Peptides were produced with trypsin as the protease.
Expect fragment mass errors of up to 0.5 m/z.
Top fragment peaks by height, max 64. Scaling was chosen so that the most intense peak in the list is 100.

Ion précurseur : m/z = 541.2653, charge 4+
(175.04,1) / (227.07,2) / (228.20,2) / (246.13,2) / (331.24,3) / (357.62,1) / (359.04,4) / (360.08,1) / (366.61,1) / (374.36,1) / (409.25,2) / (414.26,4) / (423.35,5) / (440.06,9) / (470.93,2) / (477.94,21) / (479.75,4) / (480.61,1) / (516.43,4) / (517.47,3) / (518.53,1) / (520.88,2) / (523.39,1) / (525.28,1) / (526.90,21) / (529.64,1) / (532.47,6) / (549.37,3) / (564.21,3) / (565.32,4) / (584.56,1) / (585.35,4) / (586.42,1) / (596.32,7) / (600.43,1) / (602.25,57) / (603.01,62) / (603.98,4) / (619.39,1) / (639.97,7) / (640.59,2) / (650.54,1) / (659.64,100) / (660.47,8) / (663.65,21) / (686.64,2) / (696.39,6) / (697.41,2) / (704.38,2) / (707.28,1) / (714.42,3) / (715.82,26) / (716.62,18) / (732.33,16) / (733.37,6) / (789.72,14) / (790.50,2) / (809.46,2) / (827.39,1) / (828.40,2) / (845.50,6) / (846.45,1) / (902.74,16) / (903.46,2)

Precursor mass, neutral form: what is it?
Applying (m/z − 1.00728) × 4 yields 2161.032 Da.

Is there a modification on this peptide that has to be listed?
No, there is none to report.

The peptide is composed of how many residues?
Residue count: 18.

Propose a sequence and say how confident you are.
SSAIPEFLIDMENHFHFK
Reliability: 0.99

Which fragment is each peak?
a4 331.24, b4 359.04, b4 isotope 360.08, y3-NH3 414.26, y10(3+) 440.06, y11(3+) 477.94, y12(3+) 526.90, b6 585.35, b6 isotope 586.42, y14(3+) 602.25, y9(2+) or b11(2+) 603.01, y10(2+) 659.64, y16(3+) 663.65, a7 704.38, b7-H2O 714.42, b7 732.33, b7 isotope 733.37, y12(2+) 789.72, b8 845.50, b8 isotope 846.45, y14(2+) 902.74

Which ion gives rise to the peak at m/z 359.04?
m/z 359.04 = b4; the first 4 residues (SSAI), charge 1+.

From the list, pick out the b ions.
b4, b6, b7 and b8.

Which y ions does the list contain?
y10, y11, y12, y14 and y16.

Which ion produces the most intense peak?
The identity of the m/z 659.64 peak is y10(2+): the last 10 residues (IDMENHFHFK), charge 2+.